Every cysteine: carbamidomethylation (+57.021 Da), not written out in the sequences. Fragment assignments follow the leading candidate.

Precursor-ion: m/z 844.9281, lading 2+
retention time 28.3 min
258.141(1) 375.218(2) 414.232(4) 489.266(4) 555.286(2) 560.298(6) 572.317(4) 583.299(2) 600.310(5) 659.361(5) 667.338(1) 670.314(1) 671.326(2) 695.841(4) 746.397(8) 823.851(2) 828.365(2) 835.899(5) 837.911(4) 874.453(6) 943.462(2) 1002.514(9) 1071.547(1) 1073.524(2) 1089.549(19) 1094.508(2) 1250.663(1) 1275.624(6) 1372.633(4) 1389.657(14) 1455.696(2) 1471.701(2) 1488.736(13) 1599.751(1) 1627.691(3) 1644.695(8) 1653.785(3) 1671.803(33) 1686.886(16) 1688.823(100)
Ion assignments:
375.218  y3 +VEK
489.266  y4 +N
560.298  y5 +A
659.361  y6 +V
746.397  y7 +S
874.453  y8 +Q
1002.514  y9 +Q
1089.549  y10 +S
1275.624  y11 +W
1389.657  y12 +N
1488.736  y13 +V
414.232  b4
600.310  b5 +W
943.462  b8 +SQQ
258.141  y2-H2O
1071.547  y10-H2O
1372.633  y12-NH3
1471.701  y13-NH3
670.314  b6-NH3
572.317  a5
Sequences that fit:
* SLVNWSQQSVANVEK (high)
Elemental formula: C73H117N21O25
Calculated mass: 1687.8529 Da
Matched intensity: 37%
Backbone bonds with an ion: 11 of 14
Species: Periconia digitata
Order not fixed by the main ion series: S1-L2, V13-K15

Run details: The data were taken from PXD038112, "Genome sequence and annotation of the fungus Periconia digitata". The sample comes from Periconia digitata. Enzyme used for proteolysis: trypsin. For these measurements the instrument was timsTOF Pro.